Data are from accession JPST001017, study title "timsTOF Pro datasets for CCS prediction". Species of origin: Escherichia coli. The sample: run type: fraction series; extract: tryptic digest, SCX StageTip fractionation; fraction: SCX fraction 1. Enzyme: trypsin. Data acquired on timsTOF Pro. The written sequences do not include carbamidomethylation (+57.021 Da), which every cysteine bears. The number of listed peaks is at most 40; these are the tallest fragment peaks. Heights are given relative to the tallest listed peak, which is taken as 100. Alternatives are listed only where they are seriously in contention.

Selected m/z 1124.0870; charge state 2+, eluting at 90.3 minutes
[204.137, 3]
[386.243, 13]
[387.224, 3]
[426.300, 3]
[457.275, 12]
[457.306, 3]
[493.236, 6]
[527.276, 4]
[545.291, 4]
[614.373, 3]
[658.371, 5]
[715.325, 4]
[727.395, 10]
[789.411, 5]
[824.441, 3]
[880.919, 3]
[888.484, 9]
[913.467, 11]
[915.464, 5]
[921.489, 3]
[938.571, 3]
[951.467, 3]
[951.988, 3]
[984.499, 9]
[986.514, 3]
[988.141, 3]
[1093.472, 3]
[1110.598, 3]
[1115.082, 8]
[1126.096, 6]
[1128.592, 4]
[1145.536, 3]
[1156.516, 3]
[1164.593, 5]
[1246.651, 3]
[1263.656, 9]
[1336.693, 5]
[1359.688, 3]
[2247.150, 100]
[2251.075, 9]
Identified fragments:
ion	m/z
y(4)	386.243
y(5) +A	457.275
y(9)	727.395
y(11) +GE	913.467
y(12) +A	984.499
y(15) +FEV	1359.688
y(20)(2+)	951.988
b(6)	545.291
b(7) +I	658.371
b(8) +M	789.411
b(9) +V	888.484
b(11) +FE	1164.593
b(12) +V	1263.656
b(6)-18	527.276
precursor-18(2+)	1115.082
precursor	2247.150
Potential peptides:
* VSTGSLIMVFEVAGEAGAAAPAAK 90%
Chemical formula: C99H163N25O32S
Calculated monoisotopic mass: 2246.1617 Da
Explained intensity: 70%
Backbone bonds with an ion: 11 of 23
Species: Escherichia coli
Order not fixed by the main ion series: V1-G4, S5-L6, F10-E11, G14-E15, A16-A19, P21-K24